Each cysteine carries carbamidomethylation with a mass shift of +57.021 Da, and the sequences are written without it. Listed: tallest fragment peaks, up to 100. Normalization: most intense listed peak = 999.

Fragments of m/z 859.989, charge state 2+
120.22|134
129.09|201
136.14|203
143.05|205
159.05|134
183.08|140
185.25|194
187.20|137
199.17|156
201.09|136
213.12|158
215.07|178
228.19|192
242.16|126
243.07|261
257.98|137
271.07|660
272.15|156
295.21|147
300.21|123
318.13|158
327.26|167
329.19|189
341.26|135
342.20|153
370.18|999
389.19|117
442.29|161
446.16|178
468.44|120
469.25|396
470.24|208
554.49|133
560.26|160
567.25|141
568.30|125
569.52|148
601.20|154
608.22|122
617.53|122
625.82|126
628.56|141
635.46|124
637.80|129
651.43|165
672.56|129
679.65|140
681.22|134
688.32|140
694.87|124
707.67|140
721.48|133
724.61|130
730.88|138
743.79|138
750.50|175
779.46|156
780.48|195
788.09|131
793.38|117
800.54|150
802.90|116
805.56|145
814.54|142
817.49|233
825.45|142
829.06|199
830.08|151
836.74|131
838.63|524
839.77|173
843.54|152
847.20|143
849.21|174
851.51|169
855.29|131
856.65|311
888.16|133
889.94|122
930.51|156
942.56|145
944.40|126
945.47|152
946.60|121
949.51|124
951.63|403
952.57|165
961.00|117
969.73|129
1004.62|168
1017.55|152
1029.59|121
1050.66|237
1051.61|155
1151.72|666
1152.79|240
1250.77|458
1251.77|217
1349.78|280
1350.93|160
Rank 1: [Carbamyl]-VQVVVTVLDYDKIGK, probability 60%; alternatively [Carbamyl]-VQVVVTVLDYDKLGK, probability 25%
These differ only by I and L, which have the same mass.
Neutral mass: 1717.963 Da
Identified fragments (top candidate): {"b3": 370.18, "y10": 1151.72, "b2": 271.07, "y7": 838.63, "y11": 1250.77, "y8": 951.63, "b4": 469.25, "y12": 1349.78, "a2": 243.07, "y10 13C": 1152.79, "y9": 1050.66, "y11 13C": 1251.77, "b1": 143.05, "imm. Y": 136.14, "y1-H2O": 129.09, "b7-H2O": 750.50, "y7 13C": 839.77, "b6-H2O": 651.43, "y8 13C": 952.57, "y5": 560.26, "y12 13C": 1350.93, "y9 13C": 1051.61, "a3": 342.20, "y3-NH3": 300.21}

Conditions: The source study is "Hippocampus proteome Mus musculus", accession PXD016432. Organism of origin: Mus musculus. Cleaved with trypsin. Instrument used: Orbitrap Fusion ETD. Fragmentation used: HCD. MS2 resolution: low (0.5 m/z tolerance).